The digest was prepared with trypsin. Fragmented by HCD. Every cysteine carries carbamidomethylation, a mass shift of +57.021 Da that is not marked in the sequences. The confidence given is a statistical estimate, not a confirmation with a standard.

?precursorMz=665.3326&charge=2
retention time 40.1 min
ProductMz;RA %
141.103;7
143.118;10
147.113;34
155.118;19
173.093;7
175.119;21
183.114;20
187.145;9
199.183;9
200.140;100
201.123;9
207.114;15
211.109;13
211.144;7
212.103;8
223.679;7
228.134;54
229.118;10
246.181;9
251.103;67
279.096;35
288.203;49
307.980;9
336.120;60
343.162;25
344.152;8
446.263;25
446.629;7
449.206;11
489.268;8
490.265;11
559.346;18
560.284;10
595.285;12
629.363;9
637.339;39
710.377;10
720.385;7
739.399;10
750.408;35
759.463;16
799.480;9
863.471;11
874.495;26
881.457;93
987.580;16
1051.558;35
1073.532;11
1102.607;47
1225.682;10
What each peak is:
- y7, 881.457
- a2, 251.103
- b3, 336.120
- y2, 288.203
- y5, 637.339
- y9, 1051.558
- b2, 279.096
- y6, 750.408
- y1, 175.119
- y4, 490.265
- b4, 449.206
- internal DI, 229.118
- internal DI-CO, 201.123
- y8-NH3^2, 489.268
Proposed peptide: DYGIMIFSDIR, probability 0.99
Modified residues: none
Elemental formula: C60H92N14O18S
Calculated mass: 1328.6435 Da
Precursor mass error: +5.4 ppm
Explained intensity: 44%
Cleavages seen: 8 of 10
Residues whose order the peaks leave open: D1-Y2, S8-D9
Likely co-fragmented peptide: NLDLDSIIAEVK, 2+, precursor 665.37. Ions: y1 147.113, b2 228.134, y2 246.181, b3 343.162, y4 446.263, y5 559.346, y7 759.463, y8 874.495, y9 987.580, y10 1102.607